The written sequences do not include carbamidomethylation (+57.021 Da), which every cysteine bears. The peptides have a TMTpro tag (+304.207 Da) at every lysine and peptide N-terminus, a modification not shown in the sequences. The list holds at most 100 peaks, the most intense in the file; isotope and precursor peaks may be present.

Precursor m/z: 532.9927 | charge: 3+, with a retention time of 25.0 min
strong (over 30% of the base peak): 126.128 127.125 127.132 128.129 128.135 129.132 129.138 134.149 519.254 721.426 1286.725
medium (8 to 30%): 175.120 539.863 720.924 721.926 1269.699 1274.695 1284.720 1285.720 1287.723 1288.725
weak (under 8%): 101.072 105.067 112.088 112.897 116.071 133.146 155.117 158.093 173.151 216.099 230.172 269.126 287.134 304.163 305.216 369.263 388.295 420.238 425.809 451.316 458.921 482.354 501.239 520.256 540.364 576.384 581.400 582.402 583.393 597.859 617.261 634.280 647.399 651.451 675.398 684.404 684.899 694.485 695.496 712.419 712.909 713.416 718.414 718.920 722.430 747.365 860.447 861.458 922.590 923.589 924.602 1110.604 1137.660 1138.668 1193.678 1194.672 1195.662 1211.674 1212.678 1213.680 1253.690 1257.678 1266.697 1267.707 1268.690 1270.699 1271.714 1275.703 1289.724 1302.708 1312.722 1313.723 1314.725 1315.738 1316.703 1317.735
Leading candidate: KILDSQER
ID confidence: confident
Precursor mass error: +4.4 ppm | Matched intensity: 70% | Bond coverage: 6 of 7 | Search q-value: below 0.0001 | Order not shown by the fragments: S5-Q6
Assigned peaks:
101.072 → imm(Q)
112.088 → imm(R-NH3)
126.128 → reporter ion
127.125 → reporter ion
127.132 → reporter ion
128.129 → reporter ion
128.135 → reporter ion
129.132 → reporter ion
129.138 → reporter ion
133.146 → reporter ion
134.149 → reporter ion
158.093 → y1-NH3
175.120 → y1
287.134 → y2-NH3
304.163 → y2
305.216 → cleaved tag
369.263 → b1^2
425.809 → b2^2
482.354 → b3^2
501.239 → y4-H2O
519.254 → y4
520.256 → y4 isotope
539.863 → b4^2
540.364 → b4^2 isotope
617.261 → y5-NH3
634.280 → y5
647.399 → b6^2
747.365 → y6
860.447 → y7
861.458 → y7 isotope

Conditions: This one is from Mus musculus. Recorded for this sample: material: medial prefrontal cortex. Peptides were generated by digestion with trypsin. Mass spectrometer: Orbitrap Fusion Lumos.